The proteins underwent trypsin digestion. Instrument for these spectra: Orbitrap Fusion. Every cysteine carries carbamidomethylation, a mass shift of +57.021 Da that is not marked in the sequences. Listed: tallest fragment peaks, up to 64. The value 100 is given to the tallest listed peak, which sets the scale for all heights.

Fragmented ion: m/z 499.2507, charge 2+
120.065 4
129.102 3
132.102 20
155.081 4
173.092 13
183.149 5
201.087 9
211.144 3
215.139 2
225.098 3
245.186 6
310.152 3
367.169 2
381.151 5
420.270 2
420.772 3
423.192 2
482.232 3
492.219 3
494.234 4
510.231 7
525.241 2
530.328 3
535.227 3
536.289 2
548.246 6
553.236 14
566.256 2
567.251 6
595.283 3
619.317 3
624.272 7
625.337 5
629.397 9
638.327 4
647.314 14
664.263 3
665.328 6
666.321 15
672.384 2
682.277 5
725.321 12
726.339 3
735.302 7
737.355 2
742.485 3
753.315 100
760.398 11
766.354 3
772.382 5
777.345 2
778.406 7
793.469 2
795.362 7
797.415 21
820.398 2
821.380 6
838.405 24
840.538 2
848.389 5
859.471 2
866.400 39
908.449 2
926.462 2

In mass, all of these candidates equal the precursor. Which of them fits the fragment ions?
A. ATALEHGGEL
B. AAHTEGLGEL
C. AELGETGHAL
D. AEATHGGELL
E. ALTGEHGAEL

D, that is, AEATHGGELL.

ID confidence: 99%
Ion assignments:
132.102  y1
245.186  y2
797.415  y8
926.462  y9
201.087  b2
510.231  b5
567.251  b6
624.272  b7
753.315  b8
866.400  b9
908.449  y9-H2O
492.219  b5-H2O
735.302  b8-H2O
848.389  b9-H2O
173.092  a2
482.232  a5
725.321  a8
838.405  a9
310.152  int ATH
367.169  int ATHG
381.151  int HGGE